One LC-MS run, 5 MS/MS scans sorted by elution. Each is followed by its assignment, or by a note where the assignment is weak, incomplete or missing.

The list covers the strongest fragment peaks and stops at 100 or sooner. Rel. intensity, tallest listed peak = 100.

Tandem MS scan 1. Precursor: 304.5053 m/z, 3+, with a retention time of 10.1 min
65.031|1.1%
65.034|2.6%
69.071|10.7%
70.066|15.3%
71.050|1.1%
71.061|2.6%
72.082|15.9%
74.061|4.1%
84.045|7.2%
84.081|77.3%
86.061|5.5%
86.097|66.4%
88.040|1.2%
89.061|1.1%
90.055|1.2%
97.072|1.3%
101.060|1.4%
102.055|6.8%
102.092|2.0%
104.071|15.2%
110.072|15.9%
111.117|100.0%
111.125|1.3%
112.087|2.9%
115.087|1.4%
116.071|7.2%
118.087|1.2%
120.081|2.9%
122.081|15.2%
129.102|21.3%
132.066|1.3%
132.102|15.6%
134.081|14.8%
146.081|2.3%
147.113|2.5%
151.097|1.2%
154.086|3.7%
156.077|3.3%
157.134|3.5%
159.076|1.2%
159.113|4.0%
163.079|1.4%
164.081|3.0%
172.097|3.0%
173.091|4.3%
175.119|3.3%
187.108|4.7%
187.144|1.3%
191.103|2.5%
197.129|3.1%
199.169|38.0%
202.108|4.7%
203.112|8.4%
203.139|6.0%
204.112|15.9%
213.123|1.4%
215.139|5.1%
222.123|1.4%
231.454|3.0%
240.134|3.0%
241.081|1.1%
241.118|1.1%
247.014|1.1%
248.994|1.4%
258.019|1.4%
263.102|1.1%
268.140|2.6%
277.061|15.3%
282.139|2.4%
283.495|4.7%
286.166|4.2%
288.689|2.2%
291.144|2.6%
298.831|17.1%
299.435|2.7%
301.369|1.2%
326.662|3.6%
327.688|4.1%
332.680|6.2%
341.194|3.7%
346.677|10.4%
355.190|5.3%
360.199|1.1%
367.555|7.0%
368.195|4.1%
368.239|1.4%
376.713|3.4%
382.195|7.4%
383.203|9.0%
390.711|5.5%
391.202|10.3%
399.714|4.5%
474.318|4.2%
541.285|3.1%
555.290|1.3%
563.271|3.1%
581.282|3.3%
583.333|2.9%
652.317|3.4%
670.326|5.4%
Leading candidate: KEASRHAI 0.60; other 0.40
Matched peaks:
| m/z | ion |
|---|---|
| 84.05 | E-H2O immonium |
| 84.08 | K-NH3 immonium |
| 86.10 | L/I immonium |
| 102.06 | E immonium |
| 110.07 | H immonium |
| 112.09 | R-NH3 immonium |
| 132.10 | y1 |
| 203.14 | y2 |
| 240.13 | b2-H2O |
| 241.12 | b2-NH3 |
| 298.83 | precursor-NH3+++ |
| 327.69 | y6++ |
| 346.68 | b6-NH3++ |
| 355.19 | b6++ |
| 382.20 | b7-NH3++ |
| 383.20 | y7-H2O++ |
| 390.71 | b7++ |
| 555.29 | b5-NH3 |
| 583.33 | y5 |

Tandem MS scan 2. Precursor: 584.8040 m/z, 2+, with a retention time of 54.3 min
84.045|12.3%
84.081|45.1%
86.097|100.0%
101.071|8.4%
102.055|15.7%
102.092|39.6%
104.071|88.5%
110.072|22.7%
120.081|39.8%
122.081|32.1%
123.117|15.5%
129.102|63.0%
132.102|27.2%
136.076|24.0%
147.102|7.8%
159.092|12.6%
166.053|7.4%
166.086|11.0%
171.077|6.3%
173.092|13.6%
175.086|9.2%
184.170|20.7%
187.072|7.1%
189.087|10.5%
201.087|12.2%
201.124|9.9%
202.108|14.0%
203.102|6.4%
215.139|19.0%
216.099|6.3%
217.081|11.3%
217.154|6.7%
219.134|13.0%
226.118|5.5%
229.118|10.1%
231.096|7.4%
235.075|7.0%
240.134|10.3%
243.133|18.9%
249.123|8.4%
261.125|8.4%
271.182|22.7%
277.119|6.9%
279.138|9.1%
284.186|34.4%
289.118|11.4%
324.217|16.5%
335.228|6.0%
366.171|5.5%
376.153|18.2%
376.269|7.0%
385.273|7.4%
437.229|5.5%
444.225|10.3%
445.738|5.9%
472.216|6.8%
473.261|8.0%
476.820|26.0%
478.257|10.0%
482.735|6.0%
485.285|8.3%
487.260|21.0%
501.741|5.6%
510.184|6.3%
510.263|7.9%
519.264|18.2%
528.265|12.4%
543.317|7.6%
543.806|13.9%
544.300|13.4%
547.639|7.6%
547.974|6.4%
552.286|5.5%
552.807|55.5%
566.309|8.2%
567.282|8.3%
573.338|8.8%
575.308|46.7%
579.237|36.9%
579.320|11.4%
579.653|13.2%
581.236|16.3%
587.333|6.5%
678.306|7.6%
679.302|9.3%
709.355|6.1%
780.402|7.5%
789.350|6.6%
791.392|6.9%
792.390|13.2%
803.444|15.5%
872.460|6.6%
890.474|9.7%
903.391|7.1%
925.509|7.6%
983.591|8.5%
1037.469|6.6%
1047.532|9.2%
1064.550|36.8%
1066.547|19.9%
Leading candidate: KERLFESM[Oxidation]L 0.30; TSRKDKSSM[Oxidation]L 0.10; other 0.60
Different peptides fit this precursor.
Matched peaks under the best match:
| m/z | ion |
|---|---|
| 84.05 | E-H2O immonium |
| 84.08 | K-NH3 immonium |
| 86.10 | L/I immonium |
| 102.06 | E immonium |
| 120.08 | F immonium |
| 132.10 | y1 |
| 215.14 | y2-CH4SO |
| 240.13 | b2-H2O |
| 261.13 | y2-H2O |
| 279.14 | y2 |
| 366.17 | y3 |
| 437.23 | b7-NH3++ |
| 445.74 | b7++ |
| 519.26 | b8++ |
| 552.81 | precursor-CH4SO++ |
| 803.44 | b6 |
| 872.46 | b7-H2O |
| 890.47 | b7 |

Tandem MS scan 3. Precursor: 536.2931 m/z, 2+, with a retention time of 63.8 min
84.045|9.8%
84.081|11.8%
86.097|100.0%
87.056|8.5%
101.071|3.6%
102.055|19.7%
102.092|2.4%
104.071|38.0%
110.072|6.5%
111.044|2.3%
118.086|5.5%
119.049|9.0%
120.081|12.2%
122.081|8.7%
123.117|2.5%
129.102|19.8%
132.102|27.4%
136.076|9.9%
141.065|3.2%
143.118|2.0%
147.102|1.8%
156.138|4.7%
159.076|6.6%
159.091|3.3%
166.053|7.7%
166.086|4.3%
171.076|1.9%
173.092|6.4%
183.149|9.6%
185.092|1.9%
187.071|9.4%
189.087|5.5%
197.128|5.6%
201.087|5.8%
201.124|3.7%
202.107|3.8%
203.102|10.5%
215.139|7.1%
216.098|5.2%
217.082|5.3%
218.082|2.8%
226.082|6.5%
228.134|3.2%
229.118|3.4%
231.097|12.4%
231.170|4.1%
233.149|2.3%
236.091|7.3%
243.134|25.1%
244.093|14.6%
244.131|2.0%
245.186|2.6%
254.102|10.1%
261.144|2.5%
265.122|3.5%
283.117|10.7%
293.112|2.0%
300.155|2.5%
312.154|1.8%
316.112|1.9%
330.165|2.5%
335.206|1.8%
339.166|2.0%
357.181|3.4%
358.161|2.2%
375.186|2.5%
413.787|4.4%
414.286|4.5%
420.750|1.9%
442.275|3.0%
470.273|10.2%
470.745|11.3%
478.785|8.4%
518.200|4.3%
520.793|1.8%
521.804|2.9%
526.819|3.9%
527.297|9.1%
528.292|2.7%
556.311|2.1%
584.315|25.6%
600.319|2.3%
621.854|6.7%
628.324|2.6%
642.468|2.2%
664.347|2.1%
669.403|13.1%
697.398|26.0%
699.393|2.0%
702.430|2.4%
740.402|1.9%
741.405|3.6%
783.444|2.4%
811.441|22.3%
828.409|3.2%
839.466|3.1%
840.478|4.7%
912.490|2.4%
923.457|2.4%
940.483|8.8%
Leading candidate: REALGGINEL 0.98
Matched peaks:
| m/z | ion |
|---|---|
| 84.05 | E-H2O immonium |
| 86.10 | L/I immonium |
| 87.06 | N immonium |
| 102.06 | E immonium |
| 132.10 | y1 |
| 228.13 | internal LGG |
| 243.13 | y2-H2O |
| 261.14 | y2 |
| 358.16 | y3-NH3 |
| 375.19 | y3 |
| 442.28 | a4 |
| 470.27 | b4 |
| 470.75 | b9++ |
| 527.30 | b5 |
| 584.32 | b6 |
| 669.40 | a7 |
| 697.40 | b7 |
| 783.44 | a8 |
| 811.44 | b8 |
| 912.49 | a9 |
| 923.46 | b9-NH3 |
| 940.48 | b9 |

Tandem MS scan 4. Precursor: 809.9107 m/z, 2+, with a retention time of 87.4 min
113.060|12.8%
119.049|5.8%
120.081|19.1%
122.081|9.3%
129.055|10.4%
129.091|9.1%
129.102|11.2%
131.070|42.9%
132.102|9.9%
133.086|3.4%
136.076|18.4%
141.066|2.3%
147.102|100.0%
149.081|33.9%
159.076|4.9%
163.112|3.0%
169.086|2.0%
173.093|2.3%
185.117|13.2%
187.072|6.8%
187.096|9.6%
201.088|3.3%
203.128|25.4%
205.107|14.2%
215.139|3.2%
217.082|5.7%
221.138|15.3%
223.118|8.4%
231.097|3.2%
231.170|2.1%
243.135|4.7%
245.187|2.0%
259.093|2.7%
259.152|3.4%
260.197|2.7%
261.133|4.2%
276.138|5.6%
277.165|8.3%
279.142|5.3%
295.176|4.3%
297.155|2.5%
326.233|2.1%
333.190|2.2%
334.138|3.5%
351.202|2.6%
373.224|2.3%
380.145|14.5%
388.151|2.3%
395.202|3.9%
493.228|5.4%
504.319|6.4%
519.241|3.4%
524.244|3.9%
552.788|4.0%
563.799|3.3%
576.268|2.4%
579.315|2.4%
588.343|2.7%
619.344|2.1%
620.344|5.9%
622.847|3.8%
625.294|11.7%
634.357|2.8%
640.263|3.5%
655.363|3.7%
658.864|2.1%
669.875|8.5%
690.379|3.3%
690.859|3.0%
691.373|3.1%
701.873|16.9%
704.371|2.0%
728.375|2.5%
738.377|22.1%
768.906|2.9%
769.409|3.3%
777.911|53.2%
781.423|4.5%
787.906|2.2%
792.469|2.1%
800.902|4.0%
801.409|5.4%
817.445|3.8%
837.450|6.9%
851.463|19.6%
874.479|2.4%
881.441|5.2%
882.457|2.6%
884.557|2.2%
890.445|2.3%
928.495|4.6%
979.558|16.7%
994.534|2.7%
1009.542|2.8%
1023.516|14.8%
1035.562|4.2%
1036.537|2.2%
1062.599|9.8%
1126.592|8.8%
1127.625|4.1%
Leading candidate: TDYLM[Oxidation]KILTERGY 0.99
Matched peaks:
| m/z | ion |
|---|---|
| 136.08 | Y immonium |
| 217.08 | b2 |
| 380.15 | b3 |
| 395.20 | y3 |
| 493.23 | b4 |
| 524.24 | y4 |
| 563.80 | y9++ |
| 576.27 | b5-CH4SO |
| 588.34 | y10-CH4SO++ |
| 620.34 | y10++ |
| 625.29 | y5 |
| 640.26 | b5 |
| 669.88 | y11-CH4SO++ |
| 690.86 | b11++ |
| 701.87 | y11++ |
| 738.38 | y6 |
| 777.91 | precursor-CH4SO++ |
| 800.90 | precursor-H2O++ |
| 801.41 | precursor-H2O++ isotope |
| 817.45 | b7-CH4SO |
| 851.46 | y7 |
| 881.44 | b7 |
| 979.56 | y8 |
| 994.53 | b8 |
| 1062.60 | y9-CH4SO |
| 1126.59 | y9 |

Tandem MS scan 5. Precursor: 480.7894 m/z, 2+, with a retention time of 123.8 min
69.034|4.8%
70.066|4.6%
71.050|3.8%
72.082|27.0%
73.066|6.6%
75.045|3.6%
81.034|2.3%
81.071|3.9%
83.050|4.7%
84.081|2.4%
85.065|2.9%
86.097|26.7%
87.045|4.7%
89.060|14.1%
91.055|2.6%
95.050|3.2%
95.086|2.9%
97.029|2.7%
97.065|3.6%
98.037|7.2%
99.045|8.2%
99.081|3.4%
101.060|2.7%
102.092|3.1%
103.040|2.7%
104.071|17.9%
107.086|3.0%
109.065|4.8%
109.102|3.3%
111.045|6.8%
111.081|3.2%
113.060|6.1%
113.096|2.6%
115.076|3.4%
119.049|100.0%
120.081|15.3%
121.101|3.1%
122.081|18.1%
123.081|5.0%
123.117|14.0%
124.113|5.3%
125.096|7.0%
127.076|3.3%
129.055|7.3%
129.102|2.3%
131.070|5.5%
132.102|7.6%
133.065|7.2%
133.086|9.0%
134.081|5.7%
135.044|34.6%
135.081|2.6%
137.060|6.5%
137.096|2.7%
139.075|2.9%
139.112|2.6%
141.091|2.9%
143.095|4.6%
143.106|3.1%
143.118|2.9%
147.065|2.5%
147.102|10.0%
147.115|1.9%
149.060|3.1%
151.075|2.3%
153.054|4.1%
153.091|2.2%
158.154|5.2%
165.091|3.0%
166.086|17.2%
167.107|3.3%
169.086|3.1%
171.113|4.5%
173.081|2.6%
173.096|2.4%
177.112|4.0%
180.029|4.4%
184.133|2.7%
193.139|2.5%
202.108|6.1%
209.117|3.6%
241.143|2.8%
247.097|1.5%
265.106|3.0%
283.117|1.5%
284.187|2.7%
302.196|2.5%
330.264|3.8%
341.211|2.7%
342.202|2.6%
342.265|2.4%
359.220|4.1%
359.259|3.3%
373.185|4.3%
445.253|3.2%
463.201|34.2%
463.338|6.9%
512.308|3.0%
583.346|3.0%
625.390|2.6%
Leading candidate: no peptide assigned

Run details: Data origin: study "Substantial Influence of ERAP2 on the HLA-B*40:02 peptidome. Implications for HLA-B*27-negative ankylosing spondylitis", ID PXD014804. In terms of species, the sample is from Homo sapiens. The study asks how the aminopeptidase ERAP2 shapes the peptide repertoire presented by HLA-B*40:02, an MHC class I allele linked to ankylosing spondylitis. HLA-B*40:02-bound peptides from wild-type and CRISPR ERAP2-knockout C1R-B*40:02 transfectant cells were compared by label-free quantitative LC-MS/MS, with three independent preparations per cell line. The sample: strain: HMy2.C1R transfected with HLA-B*40:02; material: B lymphoblastoid cells; extract: HLA class I-bound peptides (W6/32 immunoaffinity, acid elution). These peptides were analyzed without prior protease digestion. Instrument = Q Exactive; fragmentation = HCD.